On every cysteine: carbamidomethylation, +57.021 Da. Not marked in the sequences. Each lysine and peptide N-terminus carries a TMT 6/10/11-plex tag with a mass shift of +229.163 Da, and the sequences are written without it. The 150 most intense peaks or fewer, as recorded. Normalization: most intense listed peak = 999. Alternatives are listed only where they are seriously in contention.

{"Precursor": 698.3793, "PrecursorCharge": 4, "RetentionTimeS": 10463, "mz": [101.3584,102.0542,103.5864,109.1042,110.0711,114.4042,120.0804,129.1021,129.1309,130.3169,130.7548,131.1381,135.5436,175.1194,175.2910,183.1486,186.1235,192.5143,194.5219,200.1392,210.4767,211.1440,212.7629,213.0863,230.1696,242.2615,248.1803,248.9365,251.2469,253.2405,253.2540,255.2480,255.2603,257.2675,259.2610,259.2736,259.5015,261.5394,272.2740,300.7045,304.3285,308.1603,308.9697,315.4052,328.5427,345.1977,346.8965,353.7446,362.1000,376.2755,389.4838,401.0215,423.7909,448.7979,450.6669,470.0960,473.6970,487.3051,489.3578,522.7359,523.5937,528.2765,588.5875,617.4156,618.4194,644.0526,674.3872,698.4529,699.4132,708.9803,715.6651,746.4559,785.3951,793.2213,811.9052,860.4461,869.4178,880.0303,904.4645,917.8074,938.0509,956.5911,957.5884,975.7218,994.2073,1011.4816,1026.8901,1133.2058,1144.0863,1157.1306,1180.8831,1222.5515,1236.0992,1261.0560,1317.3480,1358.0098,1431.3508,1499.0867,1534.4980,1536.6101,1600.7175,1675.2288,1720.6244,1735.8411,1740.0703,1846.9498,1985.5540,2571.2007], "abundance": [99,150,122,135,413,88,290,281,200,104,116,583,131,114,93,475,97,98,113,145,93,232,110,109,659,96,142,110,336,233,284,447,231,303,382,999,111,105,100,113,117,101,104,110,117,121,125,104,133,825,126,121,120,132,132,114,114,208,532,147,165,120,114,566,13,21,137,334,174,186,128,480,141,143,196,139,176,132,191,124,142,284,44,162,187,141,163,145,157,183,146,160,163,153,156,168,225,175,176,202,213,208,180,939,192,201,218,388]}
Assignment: DVMEYLRGEVEANVPLEQIK 0.90
Mods: only the fixed ones
Molecular formula: C118[13C]8H206N28[15N]2O38S
Calculated monoisotopic mass: 2789.5039 Da
Share of listed intensity explained: 24%
Cleavages seen: 7 of 19
Protein: Uncharacterized protein (MGAL_10B055462, A0A8B6GZE3)
Organism: Mytilus galloprovincialis
Residues whose order the peaks leave open: V2-N13, P15-L16
Marked peaks: 376.2755: y1 | 489.3578: y2 | 617.4156: y3 | 746.4559: y4 | 956.5911: y6 | 345.1977: b1 | 1735.8411: b13 | 102.0542: E immonium | 230.1696: intact tag | 129.1309: reporter | 131.1381: reporter | 618.4194: y3 isotope | 957.5884: y6 isotope

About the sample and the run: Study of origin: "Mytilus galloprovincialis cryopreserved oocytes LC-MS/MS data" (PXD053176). Sample source (organism): Mytilus galloprovincialis. Experimental condition: material: oocytes; multiplexed conditions: seawater control, DMSO 1.5 M, ethylene glycol 1.5 M, each cryoprotectant with flash freezing or monitored slow freezing; fraction: 5. Cleaved with trypsin. Measured on LTQ Orbitrap Elite.